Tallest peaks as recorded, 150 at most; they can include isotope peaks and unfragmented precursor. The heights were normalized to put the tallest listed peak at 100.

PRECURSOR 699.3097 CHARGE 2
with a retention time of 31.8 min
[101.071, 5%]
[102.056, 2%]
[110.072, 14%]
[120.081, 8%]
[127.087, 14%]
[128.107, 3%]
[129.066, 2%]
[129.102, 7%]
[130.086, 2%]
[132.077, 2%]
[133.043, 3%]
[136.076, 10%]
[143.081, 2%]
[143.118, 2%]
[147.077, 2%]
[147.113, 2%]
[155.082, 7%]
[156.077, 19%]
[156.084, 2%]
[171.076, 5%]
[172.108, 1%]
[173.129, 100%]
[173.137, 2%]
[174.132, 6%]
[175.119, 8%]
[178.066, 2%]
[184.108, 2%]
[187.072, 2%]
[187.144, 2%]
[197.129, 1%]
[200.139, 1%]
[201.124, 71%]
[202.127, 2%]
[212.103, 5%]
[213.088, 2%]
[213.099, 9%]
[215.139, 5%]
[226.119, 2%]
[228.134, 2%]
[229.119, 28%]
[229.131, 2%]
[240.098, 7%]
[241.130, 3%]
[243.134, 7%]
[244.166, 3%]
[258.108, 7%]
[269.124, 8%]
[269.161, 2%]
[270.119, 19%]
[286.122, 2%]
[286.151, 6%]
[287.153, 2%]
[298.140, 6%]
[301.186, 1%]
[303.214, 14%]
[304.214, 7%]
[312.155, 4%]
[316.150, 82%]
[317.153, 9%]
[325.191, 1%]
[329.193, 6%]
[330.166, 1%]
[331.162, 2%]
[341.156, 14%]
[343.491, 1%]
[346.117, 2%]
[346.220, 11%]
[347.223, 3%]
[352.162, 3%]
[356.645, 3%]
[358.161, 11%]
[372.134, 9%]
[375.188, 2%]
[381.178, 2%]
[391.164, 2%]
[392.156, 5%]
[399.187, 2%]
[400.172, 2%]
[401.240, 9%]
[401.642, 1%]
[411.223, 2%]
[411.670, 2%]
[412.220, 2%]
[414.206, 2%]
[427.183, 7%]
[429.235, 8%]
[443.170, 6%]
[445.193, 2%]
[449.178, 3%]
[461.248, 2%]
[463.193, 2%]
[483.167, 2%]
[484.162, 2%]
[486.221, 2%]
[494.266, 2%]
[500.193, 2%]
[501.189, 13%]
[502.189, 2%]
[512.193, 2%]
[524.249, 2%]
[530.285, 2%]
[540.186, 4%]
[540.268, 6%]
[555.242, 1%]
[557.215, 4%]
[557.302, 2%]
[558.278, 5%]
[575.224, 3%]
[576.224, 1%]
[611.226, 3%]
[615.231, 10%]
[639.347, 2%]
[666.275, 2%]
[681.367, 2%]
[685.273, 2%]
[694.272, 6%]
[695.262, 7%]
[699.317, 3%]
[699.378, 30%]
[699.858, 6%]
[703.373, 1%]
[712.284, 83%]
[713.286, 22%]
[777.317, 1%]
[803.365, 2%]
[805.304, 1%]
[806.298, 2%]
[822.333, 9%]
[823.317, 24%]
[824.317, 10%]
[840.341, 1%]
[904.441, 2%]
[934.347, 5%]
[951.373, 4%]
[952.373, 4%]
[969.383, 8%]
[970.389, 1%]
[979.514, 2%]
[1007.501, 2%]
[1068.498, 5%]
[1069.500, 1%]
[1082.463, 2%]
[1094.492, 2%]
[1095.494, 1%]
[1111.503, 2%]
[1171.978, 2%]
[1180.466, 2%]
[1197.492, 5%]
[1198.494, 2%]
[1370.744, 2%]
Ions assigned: 101.071 -> imm. Q, 102.056 -> imm. E, 110.072 -> imm. H, 129.066 -> internal-AG, 133.043 -> imm. C(cam), 156.077 -> y1, 173.129 -> a2, 174.132 -> a2 iso1, 184.108 -> internal-PN-CO, 201.124 -> b2, 202.127 -> b2 iso1, 212.103 -> internal-PN, 213.099 -> y2, 215.139 -> internal-LE-CO, 226.119 -> internal-QP, 229.119 -> internal-ID, 240.098 -> internal-EQ-H2O, 243.134 -> internal-LE, 258.108 -> internal-EQ, 270.119 -> y3, 298.140 -> b3-H2O, 316.150 -> b3, 317.153 -> b3 iso1, 341.156 -> y4, 346.117 -> internal-NC[Carbamidomethyl]A, 356.645 -> y7 2+, 358.161 -> internal-DLE, 372.134 -> internal-PNC[Carbamidomethyl], 401.240 -> a4, 411.223 -> b4-H2O, 429.235 -> b4, 443.170 -> internal-PNC[Carbamidomethyl]A, 486.221 -> internal-DLEQ, 500.193 -> internal-QPNC[Carbamidomethyl], 501.189 -> y5, 502.189 -> y5 iso1, 530.285 -> a5, 540.268 -> b5-H2O, 557.215 -> internal-PNC[Carbamidomethyl]AGG, 558.278 -> b5, 615.231 -> y6, 695.262 -> y7-NH3, 712.284 -> y7, 713.286 -> y7 iso1, 823.317 -> y8-NH3, 824.317 -> y8-NH3 iso1, 840.341 -> y8, 951.373 -> y9-H2O, 952.373 -> y9-H2O iso1, 969.383 -> y9, 970.389 -> y9 iso1, 1082.463 -> y10, 1180.466 -> y11-NH3, 1197.492 -> y11, 1198.494 -> y11 iso1
Candidate sequences:
* SIDLEQPNC[Carbamidomethyl]AGGH (0.99)
PTMs: carbamidomethylation on C9
Chemical formula: C56H88N18O22S
Theoretical neutral mass: 1396.6041 Da
Share of listed intensity explained: 68%
Cleavages seen: 11 of 12
From protein: Integrin alpha-7 (ITGA7, Q13683)
Location: 531-543
Organism: Homo sapiens
Measured neutral mass: 1396.605 Da
Residues the ladder does not order: S1-I2

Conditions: organism=Homo sapiens. Recorded for this sample: material: brain microvessels; extract: tryptic peptides (FASP). Peptides were generated by digestion with trypsin. Mass spectrometer Q Exactive HF, fragmentation HCD.